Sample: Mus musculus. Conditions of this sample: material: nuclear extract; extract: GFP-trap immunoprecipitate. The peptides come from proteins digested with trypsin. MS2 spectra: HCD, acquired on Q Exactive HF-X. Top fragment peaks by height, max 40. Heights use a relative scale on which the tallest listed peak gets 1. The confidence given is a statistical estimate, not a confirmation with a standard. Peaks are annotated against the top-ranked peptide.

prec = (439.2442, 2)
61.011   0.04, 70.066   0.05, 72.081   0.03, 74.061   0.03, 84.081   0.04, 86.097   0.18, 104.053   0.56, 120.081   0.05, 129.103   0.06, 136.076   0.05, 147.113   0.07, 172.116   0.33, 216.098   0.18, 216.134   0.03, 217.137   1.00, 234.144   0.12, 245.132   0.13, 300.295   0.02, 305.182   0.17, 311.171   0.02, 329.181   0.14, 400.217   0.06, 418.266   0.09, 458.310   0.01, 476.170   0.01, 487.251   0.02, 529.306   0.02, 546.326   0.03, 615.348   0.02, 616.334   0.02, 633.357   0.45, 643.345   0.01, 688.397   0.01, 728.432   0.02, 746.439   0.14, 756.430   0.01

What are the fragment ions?
y1 147.113
y2 234.144
y3 305.182
y4 418.266
y5 546.326
y6 633.357
y7 746.439
b2 245.132
y1-H2O 129.103
y2-H2O 216.134
y6-H2O 615.348
y6-NH3 616.334
y7-H2O 728.432
a2 217.137
int(SQ) 216.098
int(LSQ-H2O) 311.171
int(LSQ) 329.181
int(SQIA) 400.217
imm(K-NH3) 84.081
imm(L/I) 86.097
imm(M) 104.053

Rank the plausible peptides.
MLSQIASK (prob. 0.99)

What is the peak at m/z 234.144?
m/z 234.144 = y2; the last 2 residues (SK), charge 1+.